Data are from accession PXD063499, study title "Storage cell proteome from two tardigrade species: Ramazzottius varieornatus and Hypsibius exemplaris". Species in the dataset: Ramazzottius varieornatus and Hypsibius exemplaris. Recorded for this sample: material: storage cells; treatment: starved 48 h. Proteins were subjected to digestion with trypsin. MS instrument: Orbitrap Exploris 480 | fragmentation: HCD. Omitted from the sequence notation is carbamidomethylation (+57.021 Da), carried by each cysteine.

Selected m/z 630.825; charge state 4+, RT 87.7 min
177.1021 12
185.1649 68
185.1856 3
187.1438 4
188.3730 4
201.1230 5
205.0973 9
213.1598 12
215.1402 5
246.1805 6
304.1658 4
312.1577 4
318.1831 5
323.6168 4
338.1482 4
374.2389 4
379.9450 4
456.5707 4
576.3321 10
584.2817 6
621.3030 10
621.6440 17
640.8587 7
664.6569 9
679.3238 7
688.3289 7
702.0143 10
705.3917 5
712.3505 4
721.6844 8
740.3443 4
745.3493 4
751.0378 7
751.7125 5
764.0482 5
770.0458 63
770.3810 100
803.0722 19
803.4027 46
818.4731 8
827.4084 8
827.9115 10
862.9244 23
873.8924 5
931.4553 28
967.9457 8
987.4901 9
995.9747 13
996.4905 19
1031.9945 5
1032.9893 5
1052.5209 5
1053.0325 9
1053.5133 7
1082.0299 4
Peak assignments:
int(GF-CO)	177.1021
a_2	185.1649
int(GF)	205.0973
b_2	213.1598
y_2	246.1805
int(VGF)	304.1658
y_5-NH3²⁺	312.1577
int(GFL)	318.1831
int(EHA)	338.1482
y_3	374.2389
y_9²⁺	576.3321
y_15³⁺	621.3030
y_10²⁺	640.8587
y_17³⁺	702.0143
y_18³⁺	751.0378
y_19³⁺	770.0458
y_19³⁺ 13C	770.3810
y_20³⁺	803.0722
y_20³⁺ 13C	803.4027
y_13²⁺	827.4084
y_13²⁺ 13C	827.9115
y_14²⁺	862.9244
y_15²⁺	931.4553
y_16²⁺	995.9747
y_17²⁺	1052.5209
Peptide call: IVGFLEHAEEDELREIHEQVK (99%)
Modifications: none
Molecular formula: C111H174N30O37
Backbone bonds with an ion: 12 of 20
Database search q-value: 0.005
From protein: Vitellogenin (RvY_01073-1, A0A1D1UL42)
Position in protein: 450-470
Protein's organism: Ramazzottius varieornatus
Order not fixed by the main ion series: E9-D11, L13-E18, V20-K21